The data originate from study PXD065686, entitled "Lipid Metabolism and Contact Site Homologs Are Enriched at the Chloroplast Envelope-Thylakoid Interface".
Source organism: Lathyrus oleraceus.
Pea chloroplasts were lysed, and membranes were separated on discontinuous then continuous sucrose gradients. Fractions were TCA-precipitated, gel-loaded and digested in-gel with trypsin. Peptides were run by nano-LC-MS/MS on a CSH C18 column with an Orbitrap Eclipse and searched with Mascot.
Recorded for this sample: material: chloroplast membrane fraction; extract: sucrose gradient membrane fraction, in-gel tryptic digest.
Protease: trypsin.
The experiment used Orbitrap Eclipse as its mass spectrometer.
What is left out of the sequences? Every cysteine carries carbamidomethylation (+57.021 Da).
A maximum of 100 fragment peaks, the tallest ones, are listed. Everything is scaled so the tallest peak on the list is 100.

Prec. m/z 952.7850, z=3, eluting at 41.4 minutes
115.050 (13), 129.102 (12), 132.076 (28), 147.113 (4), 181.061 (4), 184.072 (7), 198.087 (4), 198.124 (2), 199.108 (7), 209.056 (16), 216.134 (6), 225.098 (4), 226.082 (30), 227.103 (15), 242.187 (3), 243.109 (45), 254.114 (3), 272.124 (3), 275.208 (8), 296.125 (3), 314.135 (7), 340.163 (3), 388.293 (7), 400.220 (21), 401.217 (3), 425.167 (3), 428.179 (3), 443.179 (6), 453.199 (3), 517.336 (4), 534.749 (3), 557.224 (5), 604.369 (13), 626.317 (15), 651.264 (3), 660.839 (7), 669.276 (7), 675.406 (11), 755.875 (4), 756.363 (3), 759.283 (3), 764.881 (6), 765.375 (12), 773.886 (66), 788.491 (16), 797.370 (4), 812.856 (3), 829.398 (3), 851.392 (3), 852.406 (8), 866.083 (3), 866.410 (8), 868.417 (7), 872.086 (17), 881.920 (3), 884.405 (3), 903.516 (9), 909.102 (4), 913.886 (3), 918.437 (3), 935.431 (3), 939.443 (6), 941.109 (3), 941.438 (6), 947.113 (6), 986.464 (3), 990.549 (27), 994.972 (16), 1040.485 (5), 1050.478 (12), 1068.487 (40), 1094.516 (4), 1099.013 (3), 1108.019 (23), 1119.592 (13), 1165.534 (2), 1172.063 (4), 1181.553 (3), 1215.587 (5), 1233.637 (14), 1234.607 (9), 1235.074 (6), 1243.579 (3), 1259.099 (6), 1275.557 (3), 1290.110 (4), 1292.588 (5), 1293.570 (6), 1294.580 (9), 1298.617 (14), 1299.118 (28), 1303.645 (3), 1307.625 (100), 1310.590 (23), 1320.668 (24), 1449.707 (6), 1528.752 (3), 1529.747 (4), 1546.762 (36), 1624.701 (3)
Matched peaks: y1-18 (129.102) | y1 (147.113) | int. SK-18 (198.124) | int. PE-28 (199.108) | int. SK (216.134) | b2-18 (225.098) | b2-17 (226.082) | int. PE (227.103) | int. LK (242.187) | b2 (243.109) | int. PSS-18 (254.114) | int. PSS (272.124) | y2 (275.208) | int. PES-18 (296.125) | int. PES (314.135) | b3 (340.163) | y3 (388.293) | int. PSSK (400.220) | int. PESN (428.179) | int. EPES (443.179) | int. PEPE (453.199) | y4 (517.336) | int. PESNE (557.224) | y5 (604.369) | int. PSSKPE (626.317) | y12(2+) (660.839) | int. PEPESE (669.276) | y6 (675.406) | y14-18(2+) (764.881) | y14-17(2+) (765.375) | y14(2+) (773.886) | y7 (788.491) | y15-18(2+) (829.398) | b8-17 (851.392) | b8 (868.417) | y24(3+) (872.086) | y16(2+) (881.920) | y8 (903.516) | precursor-17(3+) (947.113) | y18-17(2+) (986.464) | y9 (990.549) | y18(2+) (994.972) | y19-18(2+) (1050.478) | b10 (1094.516) | y20-18(2+) (1099.013) | y20(2+) (1108.019) | y10 (1119.592) | y21(2+) (1172.063) | b11 (1181.553) | y22(2+) (1215.587) | y11 (1233.637) | y23(2+) (1259.099) | b12-18 (1292.588) | b12-17 (1293.570) | b12-17 iso1 (1294.580) | y24-18(2+) (1298.617) | y24-17(2+) (1299.118) | y12-17 (1303.645) | y24(2+) (1307.625) | b12 (1310.590) | y12 (1320.668) | y13 (1449.707) | y14-18 (1528.752) | y14-17 (1529.747) | y14 (1546.762)
First choice: NQPSSKPEPESEPESNESDLASELKK
Estimated confidence: 0.99
Modifications: none
Calculated monoisotopic mass: 2855.3309 Da
Mass error: +0.8 ppm
Cleavages seen: 22 of 25
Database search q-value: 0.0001
From protein: Uncharacterized protein (KIW84_023629, A0A9D4YDF9)
Residues: 60-85
Observed mass: 2855.333 Da